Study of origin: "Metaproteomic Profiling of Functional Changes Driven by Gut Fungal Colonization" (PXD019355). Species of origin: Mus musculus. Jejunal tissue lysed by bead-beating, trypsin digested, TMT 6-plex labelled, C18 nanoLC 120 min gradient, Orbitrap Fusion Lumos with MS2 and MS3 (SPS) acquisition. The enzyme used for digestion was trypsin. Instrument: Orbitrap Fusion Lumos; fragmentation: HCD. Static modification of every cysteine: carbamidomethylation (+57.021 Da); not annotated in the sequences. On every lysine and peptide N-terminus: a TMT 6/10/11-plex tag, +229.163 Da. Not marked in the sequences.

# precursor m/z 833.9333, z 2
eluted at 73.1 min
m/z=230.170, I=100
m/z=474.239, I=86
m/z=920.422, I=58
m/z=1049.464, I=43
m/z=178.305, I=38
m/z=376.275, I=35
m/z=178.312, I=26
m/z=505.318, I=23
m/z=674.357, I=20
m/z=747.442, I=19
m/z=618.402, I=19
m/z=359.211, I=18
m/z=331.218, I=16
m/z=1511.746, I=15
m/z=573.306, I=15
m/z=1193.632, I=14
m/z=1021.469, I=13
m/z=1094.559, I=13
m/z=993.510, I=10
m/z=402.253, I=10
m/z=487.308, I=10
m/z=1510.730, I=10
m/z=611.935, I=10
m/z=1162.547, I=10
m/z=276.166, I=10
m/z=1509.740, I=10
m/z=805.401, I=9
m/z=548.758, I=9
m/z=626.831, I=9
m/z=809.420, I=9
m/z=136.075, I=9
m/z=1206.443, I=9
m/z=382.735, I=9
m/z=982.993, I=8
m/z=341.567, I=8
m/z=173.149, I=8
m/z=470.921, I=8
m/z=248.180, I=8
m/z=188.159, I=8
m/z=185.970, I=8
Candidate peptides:
1. EDVTMDEIEK: almost certain
PTMs: only the fixed ones | Molecular formula: C65[13C]8H121N13[15N]2O26S | Calculated monoisotopic mass: 1665.8537 Da | Error: -1.0 ppm | Bond coverage: 9 of 9 | Measured neutral mass: 1665.852 Da | Order not shown by the fragments: none
Ions assigned:
m/z=230.170, I=100 [whole tag]
m/z=474.239, I=86 [b2+]
m/z=920.422, I=58 [b6+]
m/z=1049.464, I=43 [b7+]
m/z=178.305, I=38 [?]
m/z=376.275, I=35 [y1+]
m/z=178.312, I=26 [?]
m/z=505.318, I=23 [y2+]
m/z=674.357, I=20 [b4+]
m/z=747.442, I=19 [y4+]
m/z=618.402, I=19 [y3+]
m/z=359.211, I=18 [b1+]
m/z=331.218, I=16 [a1+]
m/z=1511.746, I=15 [?]
m/z=573.306, I=15 [b3+]
m/z=1193.632, I=14 [y8+]
m/z=1021.469, I=13 [a7+]
m/z=1094.559, I=13 [y7+]
m/z=993.510, I=10 [y6+]
m/z=402.253, I=10 [?]
m/z=487.308, I=10 [y2-H2O+]
m/z=1510.730, I=10 [?]
m/z=611.935, I=10 [?]
m/z=1162.547, I=10 [b8+]
m/z=276.166, I=10 [?]
m/z=1509.740, I=10 [?]
m/z=805.401, I=9 [b5+]
m/z=548.758, I=9 [?]
m/z=626.831, I=9 [?]
m/z=809.420, I=9 [?]
m/z=136.075, I=9 [?]
m/z=1206.443, I=9 [?]
m/z=382.735, I=9 [?]
m/z=982.993, I=8 [?]
m/z=341.567, I=8 [?]
m/z=173.149, I=8 [?]
m/z=470.921, I=8 [?]
m/z=248.180, I=8 [?]
m/z=188.159, I=8 [?]
m/z=185.970, I=8 [?]